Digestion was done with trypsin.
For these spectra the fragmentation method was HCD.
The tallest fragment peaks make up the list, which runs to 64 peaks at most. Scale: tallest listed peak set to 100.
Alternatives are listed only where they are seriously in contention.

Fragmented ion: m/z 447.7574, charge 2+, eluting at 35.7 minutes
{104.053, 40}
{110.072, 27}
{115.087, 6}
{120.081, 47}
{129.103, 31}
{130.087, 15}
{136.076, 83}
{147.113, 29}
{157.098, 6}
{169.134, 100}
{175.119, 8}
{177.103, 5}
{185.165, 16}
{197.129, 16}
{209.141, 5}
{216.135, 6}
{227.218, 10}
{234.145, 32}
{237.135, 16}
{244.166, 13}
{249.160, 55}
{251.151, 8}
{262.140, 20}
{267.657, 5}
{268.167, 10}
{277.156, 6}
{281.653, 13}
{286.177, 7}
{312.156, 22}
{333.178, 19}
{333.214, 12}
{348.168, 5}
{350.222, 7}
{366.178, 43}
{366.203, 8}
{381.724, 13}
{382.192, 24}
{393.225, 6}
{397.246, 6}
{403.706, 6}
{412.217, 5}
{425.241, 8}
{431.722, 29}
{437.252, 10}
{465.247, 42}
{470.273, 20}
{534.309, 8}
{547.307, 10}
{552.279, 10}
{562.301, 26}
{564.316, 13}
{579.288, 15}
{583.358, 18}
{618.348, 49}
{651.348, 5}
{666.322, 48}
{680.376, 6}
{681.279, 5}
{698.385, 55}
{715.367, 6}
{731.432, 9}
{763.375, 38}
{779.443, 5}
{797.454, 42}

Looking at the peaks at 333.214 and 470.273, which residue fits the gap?
Taking the difference yields 137.059, in agreement with histidine (H), residue mass 137.059.

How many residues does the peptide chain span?
It has 8 residues.

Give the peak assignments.
110.072 [immonium H]; 129.103 [y1-H2O+]; 130.087 [y1-NH3+]; 147.113 [y1+]; 169.134 [a2+]; 197.129 [b2+]; 216.135 [y2-H2O+]; 234.145 [y2+]; 281.653 [b5++]; 312.156 [b3+]; 333.214 [y3+]; 350.222 [int. IHV]; 366.178 [int. DIH]; 397.246 [a4+]; 425.241 [b4+]; 437.252 [int. IHVS]; 465.247 [int. VDIH]; 470.273 [y4+]; 534.309 [a5+]; 562.301 [b5+]; 583.358 [y5+]; 680.376 [y6-H2O+]; 698.385 [y6+]; 779.443 [y7-H2O+]; 797.454 [y7+]

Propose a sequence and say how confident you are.
PVDIHVSK (prob. 99%)

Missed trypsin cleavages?
It has none.

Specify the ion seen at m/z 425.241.
At m/z 425.241: b4+, corresponding to the first 4 residues (PVDI), charge 1+.